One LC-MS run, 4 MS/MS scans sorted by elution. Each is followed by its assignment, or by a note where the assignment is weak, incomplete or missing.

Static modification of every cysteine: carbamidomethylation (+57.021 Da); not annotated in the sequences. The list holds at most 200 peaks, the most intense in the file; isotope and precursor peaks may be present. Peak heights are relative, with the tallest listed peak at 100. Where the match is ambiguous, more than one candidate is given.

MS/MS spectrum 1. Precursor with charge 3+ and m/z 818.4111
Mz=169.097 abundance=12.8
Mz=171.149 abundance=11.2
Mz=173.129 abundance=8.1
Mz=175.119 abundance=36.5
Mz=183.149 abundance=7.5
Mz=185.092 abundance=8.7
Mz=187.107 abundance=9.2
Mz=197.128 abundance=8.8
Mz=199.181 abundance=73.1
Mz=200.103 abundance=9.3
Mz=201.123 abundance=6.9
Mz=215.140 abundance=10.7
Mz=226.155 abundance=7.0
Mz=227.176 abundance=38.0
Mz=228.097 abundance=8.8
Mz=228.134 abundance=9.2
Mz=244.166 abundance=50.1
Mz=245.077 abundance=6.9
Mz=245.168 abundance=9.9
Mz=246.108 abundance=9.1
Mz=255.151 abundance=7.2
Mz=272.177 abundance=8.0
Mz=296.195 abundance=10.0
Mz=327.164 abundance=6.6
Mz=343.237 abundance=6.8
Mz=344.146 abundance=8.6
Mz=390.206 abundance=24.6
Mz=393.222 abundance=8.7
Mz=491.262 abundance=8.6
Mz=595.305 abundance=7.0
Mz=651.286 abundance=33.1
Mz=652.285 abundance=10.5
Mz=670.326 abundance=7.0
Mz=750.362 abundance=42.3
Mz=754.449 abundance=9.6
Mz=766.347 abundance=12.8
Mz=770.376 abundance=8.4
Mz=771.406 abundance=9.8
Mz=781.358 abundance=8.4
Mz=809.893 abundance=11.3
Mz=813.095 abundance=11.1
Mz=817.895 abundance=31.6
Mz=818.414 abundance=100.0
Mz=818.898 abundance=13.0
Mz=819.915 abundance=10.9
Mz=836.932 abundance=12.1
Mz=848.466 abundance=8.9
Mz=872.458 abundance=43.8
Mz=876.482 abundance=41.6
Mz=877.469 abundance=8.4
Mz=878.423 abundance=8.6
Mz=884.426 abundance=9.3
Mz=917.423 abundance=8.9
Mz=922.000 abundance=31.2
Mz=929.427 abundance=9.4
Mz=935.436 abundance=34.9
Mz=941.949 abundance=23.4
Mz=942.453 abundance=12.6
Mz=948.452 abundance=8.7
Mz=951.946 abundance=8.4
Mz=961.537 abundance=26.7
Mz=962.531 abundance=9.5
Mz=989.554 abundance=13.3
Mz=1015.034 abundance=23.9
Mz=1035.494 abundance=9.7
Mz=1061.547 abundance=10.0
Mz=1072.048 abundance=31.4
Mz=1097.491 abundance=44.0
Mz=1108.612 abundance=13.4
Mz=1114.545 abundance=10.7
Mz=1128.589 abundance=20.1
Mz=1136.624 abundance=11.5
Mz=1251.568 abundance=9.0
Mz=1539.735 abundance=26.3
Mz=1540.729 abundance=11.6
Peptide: VVELAHQALFFNM[Oxidation]GQVCTAGSR with an M+2 precursor (prob. 85%)
Interpreted peaks: y1 = 175.119, y4 = 390.206, y5 = 491.262, y6 = 651.286, y7 = 750.362, y8 = 878.423, y9 = 935.436, b8 = 848.466, b9 = 961.537, b10 = 1108.612, y9-H2O = 917.423, y14-CH4SO = 1539.735, a2 = 171.149, y6 isotope = 652.285, y14-CH4SO isotope = 1540.729

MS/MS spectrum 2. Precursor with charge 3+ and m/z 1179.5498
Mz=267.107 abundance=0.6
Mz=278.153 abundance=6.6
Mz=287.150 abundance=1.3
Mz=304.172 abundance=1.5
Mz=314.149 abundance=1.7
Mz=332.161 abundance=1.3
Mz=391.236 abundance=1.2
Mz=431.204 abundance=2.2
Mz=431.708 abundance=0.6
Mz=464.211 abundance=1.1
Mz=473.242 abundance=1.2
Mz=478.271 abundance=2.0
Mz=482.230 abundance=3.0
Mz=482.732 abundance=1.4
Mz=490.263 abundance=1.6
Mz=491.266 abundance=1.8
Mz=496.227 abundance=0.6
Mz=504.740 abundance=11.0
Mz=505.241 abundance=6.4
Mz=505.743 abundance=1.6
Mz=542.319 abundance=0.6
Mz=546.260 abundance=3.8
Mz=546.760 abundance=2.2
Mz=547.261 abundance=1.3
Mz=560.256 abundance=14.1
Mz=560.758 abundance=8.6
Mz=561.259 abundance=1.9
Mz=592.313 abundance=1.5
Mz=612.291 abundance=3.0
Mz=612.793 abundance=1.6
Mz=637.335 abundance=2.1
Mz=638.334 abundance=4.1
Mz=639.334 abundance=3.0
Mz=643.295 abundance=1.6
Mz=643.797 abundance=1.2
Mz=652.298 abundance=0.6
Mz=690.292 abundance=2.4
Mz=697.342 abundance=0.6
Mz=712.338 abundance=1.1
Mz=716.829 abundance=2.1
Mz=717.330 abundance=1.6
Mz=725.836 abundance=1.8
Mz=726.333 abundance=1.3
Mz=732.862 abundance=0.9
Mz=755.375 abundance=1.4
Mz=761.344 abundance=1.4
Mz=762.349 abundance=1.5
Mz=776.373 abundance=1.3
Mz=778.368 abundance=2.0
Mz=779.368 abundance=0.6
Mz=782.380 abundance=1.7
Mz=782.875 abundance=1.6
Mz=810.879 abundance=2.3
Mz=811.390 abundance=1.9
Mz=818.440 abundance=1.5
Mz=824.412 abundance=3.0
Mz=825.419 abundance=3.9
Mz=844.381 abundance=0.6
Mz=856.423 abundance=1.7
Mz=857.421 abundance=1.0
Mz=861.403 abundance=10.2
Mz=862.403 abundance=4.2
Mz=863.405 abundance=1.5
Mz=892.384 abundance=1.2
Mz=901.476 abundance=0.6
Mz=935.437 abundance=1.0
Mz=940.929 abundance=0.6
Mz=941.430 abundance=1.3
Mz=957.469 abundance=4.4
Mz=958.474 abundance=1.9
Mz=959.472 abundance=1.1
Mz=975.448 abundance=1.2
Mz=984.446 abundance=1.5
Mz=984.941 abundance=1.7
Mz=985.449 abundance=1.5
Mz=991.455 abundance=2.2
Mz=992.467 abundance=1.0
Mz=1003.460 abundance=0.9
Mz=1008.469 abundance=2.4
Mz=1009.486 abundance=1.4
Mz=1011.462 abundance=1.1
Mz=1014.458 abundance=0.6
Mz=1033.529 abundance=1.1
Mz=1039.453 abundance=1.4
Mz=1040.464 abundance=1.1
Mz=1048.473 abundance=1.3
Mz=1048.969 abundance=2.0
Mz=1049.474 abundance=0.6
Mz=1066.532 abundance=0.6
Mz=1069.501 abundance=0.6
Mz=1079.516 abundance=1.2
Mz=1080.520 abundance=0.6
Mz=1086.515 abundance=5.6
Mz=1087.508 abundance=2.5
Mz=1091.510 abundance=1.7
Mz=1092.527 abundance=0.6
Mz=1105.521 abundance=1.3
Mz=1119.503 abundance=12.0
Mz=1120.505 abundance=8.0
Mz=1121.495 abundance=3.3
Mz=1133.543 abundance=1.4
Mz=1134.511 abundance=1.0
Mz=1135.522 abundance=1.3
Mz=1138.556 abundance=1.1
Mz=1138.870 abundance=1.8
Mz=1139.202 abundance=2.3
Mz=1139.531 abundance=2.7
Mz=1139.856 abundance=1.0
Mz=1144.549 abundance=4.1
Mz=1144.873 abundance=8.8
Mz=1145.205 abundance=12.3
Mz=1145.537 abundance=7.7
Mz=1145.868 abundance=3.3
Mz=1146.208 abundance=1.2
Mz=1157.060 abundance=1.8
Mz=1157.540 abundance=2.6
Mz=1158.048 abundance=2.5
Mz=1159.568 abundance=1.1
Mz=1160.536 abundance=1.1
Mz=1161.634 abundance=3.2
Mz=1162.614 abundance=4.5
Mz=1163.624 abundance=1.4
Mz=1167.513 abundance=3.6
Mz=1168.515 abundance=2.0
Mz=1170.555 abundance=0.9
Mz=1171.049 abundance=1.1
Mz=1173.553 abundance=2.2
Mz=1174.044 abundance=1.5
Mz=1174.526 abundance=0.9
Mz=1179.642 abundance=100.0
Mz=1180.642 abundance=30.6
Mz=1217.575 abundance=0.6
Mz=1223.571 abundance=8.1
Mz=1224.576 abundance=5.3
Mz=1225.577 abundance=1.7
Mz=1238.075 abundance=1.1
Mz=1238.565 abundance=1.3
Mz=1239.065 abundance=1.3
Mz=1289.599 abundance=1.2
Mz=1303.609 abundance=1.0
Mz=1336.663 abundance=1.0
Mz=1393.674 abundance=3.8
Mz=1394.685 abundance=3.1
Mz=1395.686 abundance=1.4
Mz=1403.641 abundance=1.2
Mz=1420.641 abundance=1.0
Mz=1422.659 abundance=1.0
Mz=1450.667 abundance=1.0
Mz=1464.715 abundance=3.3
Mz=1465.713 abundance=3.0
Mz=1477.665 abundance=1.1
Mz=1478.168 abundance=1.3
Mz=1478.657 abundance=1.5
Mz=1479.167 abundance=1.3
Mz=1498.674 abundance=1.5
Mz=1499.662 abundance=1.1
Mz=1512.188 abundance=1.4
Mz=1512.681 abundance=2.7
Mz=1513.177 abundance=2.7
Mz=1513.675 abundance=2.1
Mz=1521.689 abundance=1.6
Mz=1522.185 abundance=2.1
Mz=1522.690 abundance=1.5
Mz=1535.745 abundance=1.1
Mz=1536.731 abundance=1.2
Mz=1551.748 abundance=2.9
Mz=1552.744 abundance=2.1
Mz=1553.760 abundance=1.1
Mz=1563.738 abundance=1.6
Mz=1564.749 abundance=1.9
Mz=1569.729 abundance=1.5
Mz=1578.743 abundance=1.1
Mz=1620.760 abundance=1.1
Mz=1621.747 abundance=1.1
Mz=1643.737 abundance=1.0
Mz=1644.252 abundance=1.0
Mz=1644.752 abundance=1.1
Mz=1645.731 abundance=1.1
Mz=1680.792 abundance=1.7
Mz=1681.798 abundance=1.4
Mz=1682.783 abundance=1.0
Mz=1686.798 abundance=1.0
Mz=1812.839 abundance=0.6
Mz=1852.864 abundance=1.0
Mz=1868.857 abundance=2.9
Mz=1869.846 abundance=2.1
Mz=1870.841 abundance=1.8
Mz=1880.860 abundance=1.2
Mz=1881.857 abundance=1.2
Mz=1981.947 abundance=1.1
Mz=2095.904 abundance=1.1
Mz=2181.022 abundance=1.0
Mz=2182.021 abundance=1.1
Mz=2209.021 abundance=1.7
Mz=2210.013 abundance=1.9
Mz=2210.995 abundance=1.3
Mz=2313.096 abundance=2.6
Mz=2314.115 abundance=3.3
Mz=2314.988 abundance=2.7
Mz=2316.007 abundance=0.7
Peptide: not identified

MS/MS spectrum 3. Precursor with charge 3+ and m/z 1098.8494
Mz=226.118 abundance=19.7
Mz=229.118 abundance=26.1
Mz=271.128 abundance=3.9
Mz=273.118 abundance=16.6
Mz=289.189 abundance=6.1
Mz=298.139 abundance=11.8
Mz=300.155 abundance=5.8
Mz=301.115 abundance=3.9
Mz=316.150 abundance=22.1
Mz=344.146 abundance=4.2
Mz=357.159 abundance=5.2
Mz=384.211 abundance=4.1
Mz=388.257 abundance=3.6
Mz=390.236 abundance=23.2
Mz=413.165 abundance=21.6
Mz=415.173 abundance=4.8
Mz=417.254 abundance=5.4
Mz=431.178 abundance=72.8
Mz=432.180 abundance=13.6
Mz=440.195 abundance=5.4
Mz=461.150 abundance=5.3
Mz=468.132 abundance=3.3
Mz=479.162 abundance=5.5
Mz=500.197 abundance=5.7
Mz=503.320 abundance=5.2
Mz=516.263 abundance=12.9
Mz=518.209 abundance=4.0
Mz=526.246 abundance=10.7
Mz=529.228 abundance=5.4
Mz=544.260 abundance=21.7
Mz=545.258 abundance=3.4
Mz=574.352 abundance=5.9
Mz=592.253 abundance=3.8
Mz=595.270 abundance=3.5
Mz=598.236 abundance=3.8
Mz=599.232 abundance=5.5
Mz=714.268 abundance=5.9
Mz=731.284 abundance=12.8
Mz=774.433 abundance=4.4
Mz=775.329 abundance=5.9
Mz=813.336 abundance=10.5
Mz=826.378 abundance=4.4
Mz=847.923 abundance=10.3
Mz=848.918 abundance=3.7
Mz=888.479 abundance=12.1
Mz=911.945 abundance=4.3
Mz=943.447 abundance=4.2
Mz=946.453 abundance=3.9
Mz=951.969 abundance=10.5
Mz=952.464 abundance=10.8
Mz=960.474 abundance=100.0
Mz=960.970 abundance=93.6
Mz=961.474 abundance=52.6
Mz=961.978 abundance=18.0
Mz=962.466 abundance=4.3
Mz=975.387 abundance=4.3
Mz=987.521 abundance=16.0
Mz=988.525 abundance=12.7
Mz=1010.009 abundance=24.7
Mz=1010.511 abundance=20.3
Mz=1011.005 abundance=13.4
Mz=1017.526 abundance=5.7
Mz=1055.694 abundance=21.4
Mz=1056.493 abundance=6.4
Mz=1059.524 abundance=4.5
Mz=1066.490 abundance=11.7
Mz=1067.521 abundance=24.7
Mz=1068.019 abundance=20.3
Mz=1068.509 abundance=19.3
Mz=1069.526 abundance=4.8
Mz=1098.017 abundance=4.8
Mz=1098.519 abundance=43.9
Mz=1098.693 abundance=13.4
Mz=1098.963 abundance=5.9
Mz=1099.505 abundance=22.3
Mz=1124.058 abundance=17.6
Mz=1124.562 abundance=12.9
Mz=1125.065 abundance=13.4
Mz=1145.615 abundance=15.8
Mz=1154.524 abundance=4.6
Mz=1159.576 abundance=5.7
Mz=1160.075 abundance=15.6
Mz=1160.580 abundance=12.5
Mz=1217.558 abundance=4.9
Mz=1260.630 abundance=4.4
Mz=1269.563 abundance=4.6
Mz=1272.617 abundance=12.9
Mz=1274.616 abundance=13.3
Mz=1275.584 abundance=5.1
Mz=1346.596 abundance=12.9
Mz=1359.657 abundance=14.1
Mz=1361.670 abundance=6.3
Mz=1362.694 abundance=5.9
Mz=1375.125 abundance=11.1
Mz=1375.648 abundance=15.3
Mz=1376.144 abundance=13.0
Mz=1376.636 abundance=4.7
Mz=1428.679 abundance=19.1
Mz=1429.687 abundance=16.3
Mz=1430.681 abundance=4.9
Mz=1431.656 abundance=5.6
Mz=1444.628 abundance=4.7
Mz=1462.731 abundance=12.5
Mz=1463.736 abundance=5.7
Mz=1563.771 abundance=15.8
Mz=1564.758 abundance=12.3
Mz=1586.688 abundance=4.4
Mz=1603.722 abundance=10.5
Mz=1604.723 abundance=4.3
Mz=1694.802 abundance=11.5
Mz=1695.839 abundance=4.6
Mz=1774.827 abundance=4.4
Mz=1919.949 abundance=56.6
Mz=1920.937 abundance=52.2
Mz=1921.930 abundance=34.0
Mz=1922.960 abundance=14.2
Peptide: SDLDLSDNDALDVPQMTTTDKENAEALTAAK with an M+2 precursor (prob. 55%) or SDLDLSDN[Deamidated]DALDVPQMTTTDKENAEALTAAK with an M+1 precursor (prob. 45%)
Interpreted peaks, taking the likeliest candidate: y3 = 289.189, y4 = 390.236, y5 = 503.320, y6 = 574.352, y8 = 774.433, y9 = 888.479, y10 = 1017.526, y11 = 1145.615, y12 = 1260.630, y13 = 1361.670, y14 = 1462.731, y15 = 1563.771, y16 = 1694.802, y16++ = 847.923, y17++ = 911.945, y18 = 1919.949, y18++ = 960.474, y19++ = 1010.009, y20++ = 1067.521, y21++ = 1124.058, y22++ = 1159.576, y26++ = 1375.125, b3 = 316.150, b4 = 431.178, b5 = 544.260, b9 = 975.387, y18-NH3++ = 951.969, b3-H2O = 298.139, b4-H2O = 413.165, b5-H2O = 526.246, a5 = 516.263, internal-PQ = 226.118, internal-DL = 229.118, internal-DAL = 300.155, internal-NDA = 301.115, internal-DLD = 344.146, internal-PQM = 357.159, b4 isotope = 432.180, y18-NH3++ isotope = 952.464, y18++ isotope = 960.970, y18++ 2nd isotope = 961.474, y18++ 3rd isotope = 961.978, y19++ isotope = 1010.511, y19++ 2nd isotope = 1011.005, y20++ isotope = 1068.019, y21++ isotope = 1124.562, y21++ 2nd isotope = 1125.065, y22++ isotope = 1160.075, y22++ 2nd isotope = 1160.580, y14 isotope = 1463.736, y18 isotope = 1920.937, y18 2nd isotope = 1921.930

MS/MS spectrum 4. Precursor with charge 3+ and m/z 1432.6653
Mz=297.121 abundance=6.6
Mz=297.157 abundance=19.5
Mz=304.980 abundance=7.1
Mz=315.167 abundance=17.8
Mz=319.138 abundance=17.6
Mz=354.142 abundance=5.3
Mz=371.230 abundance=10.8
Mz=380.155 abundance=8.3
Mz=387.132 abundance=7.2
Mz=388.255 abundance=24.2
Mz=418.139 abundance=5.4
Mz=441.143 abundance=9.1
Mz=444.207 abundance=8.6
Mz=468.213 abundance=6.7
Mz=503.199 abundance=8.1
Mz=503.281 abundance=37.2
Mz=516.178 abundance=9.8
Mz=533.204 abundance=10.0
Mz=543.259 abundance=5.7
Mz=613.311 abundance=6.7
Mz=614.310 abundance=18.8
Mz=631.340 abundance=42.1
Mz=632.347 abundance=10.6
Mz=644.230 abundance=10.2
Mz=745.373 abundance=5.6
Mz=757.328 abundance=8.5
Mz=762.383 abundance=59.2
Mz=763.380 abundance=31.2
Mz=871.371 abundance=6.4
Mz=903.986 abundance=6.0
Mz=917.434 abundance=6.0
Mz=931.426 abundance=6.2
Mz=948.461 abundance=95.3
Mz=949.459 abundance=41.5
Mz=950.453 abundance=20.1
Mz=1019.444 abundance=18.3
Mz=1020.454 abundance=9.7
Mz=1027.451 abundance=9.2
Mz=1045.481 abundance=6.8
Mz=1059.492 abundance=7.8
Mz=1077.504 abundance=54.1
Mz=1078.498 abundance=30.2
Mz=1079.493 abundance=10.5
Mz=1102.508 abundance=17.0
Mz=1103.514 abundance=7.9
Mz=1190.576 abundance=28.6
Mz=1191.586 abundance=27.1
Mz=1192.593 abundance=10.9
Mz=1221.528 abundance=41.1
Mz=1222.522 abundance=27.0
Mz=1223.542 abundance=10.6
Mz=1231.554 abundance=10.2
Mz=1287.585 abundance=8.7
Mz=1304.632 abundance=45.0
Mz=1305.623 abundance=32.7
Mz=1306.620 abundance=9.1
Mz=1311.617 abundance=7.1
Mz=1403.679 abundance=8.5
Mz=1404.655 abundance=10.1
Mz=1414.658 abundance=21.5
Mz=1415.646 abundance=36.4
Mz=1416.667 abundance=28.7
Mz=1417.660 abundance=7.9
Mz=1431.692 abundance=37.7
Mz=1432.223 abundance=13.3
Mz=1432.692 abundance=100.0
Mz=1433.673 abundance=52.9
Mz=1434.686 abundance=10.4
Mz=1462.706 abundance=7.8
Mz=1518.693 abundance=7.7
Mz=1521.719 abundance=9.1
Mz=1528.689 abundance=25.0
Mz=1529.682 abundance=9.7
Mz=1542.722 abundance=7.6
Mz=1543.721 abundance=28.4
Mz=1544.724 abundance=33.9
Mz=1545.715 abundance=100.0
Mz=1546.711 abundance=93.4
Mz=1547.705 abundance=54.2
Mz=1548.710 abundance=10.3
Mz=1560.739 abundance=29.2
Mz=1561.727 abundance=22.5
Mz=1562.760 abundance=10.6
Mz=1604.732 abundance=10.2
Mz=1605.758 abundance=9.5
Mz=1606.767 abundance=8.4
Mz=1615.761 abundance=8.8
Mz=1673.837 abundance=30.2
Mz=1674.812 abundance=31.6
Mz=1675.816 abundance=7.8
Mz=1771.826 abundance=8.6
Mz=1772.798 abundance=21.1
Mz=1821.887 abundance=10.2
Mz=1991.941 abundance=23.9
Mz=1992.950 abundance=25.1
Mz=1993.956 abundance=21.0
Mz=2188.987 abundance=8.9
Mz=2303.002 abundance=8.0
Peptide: NTVEGQFCERPLNPECEQLGNFLQQNLEWMQDQIK with an M+3 precursor (prob. 65%) or NTVEGQFCERPLNPECEQ[Deamidated]LGNFLQQNLEWMQDQIK with an M+2 precursor (prob. 20%)
Interpreted peaks, taking the likeliest candidate: y3 = 388.255, y4 = 503.281, y5 = 631.340, y6 = 762.383, y7 = 948.461, y8 = 1077.504, y9 = 1190.576, y10 = 1304.632, y12 = 1560.739, y13 = 1673.837, y16 = 1991.941, b3 = 315.167, b4 = 444.207, b10 = 1221.528, b13 = 1545.715, b15 = 1771.826, y3-NH3 = 371.230, y5-NH3 = 614.310, y7-NH3 = 931.426, y8-H2O = 1059.492, y10-NH3 = 1287.585, y11-NH3 = 1415.646, y12-H2O = 1542.722, y12-NH3 = 1543.721, y26-H2O++ = 1605.758, b3-H2O = 297.157, b12-NH3 = 1414.658, b13-NH3 = 1528.689, internal-GNF = 319.138, internal-PEC = 387.132, internal-CEQ = 418.139, internal-PECE = 516.178, internal-NLEW = 543.259, internal-PECEQ = 644.230, y5 isotope = 632.347, y6 isotope = 763.380, y7 isotope = 949.459, y8 isotope = 1078.498, y8 2nd isotope = 1079.493, y9 isotope = 1191.586, y9 2nd isotope = 1192.593, b10 isotope = 1222.522, b13-NH3 isotope = 1529.682, y12-NH3 isotope = 1544.724, b13 isotope = 1546.711, b13 2nd isotope = 1547.705, b13 3rd isotope = 1548.710, y16 isotope = 1992.950, y16 2nd isotope = 1993.956

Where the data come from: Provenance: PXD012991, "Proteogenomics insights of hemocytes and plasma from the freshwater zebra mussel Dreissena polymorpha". The sample was sourced from Dreissena polymorpha. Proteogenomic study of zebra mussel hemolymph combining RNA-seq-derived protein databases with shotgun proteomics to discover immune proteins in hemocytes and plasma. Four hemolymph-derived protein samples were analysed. The proteins had been digested by trypsin. Instrument for these spectra: Q Exactive.